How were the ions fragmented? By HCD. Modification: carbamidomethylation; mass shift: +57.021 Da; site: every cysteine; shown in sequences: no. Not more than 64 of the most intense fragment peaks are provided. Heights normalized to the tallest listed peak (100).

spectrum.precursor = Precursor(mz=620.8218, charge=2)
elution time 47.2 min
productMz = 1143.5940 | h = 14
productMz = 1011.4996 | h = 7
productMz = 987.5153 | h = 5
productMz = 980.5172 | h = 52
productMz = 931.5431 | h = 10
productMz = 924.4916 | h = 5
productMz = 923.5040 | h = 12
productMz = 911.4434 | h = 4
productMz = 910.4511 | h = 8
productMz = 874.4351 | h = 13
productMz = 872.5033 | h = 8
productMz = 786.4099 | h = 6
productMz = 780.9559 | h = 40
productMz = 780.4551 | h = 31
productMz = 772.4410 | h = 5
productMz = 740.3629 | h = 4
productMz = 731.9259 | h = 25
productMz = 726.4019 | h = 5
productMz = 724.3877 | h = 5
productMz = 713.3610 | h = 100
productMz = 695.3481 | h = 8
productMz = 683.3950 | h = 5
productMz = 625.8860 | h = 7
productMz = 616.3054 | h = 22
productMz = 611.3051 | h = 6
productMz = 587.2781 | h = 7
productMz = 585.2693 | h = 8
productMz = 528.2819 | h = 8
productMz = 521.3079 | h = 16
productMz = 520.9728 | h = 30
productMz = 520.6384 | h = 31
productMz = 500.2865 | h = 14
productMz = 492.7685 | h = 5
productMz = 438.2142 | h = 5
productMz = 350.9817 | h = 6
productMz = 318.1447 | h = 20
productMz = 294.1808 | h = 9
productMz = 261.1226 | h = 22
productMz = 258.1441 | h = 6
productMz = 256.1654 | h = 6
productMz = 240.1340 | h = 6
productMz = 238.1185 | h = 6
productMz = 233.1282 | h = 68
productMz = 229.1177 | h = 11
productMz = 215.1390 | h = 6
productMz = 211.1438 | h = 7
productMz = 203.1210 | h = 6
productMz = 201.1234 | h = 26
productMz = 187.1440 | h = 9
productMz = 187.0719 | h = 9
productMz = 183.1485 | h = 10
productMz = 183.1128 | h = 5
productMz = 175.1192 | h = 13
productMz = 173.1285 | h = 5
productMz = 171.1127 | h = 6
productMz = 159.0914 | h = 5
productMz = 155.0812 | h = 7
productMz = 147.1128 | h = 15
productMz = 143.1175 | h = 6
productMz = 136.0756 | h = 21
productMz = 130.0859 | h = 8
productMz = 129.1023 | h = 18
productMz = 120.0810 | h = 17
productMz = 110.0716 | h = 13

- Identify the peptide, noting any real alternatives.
  PYGPLPPGWEK (confident)

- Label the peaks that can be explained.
  y1-H2O = 129.10; y1-NH3 = 130.09; imm. Y = 136.08; y1 = 147.11; int. GP = 155.08; imm. W = 159.09; int. PL-CO = 183.15; int. PL = 211.14; a2 = 233.13; y2-H2O = 258.14; b2 = 261.12; b3 = 318.14; int. PPGW = 438.21; a5 = 500.29; b5 = 528.28; y5 = 616.31; y6-H2O = 695.35; y6 = 713.36; y8 = 923.50; y9 = 980.52; y10 = 1143.59

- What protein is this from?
  NEDD4-like E3 ubiquitin-protein ligase WWP1 (WWP1, Q9H0M0), residues 454 to 464.